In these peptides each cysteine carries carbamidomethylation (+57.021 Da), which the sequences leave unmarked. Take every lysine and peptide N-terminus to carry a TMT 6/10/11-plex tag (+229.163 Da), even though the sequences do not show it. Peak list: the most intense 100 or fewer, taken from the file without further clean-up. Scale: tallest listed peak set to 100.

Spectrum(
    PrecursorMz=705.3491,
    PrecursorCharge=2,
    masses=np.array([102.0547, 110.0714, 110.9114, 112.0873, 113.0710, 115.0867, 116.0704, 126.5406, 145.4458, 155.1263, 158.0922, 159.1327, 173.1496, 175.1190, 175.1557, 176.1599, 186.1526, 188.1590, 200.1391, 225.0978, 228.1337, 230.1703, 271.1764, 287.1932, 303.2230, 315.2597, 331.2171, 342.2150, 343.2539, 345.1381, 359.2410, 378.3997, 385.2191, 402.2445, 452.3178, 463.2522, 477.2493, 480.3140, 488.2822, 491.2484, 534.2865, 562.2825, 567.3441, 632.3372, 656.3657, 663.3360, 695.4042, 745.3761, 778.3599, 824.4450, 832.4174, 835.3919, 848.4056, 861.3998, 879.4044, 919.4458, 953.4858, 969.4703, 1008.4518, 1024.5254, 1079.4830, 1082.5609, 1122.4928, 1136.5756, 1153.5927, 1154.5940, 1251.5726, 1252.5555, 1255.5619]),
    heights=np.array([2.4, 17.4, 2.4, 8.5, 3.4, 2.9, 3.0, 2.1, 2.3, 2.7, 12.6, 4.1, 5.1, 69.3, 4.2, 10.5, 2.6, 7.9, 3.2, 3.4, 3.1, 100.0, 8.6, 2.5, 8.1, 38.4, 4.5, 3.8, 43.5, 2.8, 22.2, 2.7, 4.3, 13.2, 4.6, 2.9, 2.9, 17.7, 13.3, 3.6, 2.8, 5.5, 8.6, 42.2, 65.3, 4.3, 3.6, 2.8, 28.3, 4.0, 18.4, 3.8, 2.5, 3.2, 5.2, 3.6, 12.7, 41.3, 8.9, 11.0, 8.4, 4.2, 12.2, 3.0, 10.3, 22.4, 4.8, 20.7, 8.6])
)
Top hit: TCATDTENIR, probability 99%
Bonds covered: 9 of 9 | Cleavage: one end was not made by the enzyme | Order not shown by the fragments: none
Interpreted peaks:
102.0547 imm E
112.0873 imm R-NH3
158.0922 y1-NH3
175.1190 y1
230.1703 intact tag
271.1764 y2-NH3
303.2230 a1
331.2171 b1
345.1381 int. TEN
385.2191 y3-NH3
402.2445 y3
463.2522 a2
491.2484 b2
534.2865 a3
562.2825 b3
632.3372 y5
663.3360 b4
778.3599 b5
848.4056 y7
861.3998 b6-H2O
879.4044 b6
919.4458 y8
1008.4518 b7
1079.4830 y9
1122.4928 b8

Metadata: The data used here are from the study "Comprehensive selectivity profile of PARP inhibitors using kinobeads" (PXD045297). Species of origin: Homo sapiens. Experimental condition: material: lysate mix of HEK293, K-562, HepG2 cells and placenta; method: kinobeads pull-down, TMT labelled. Cleavage enzyme: trypsin.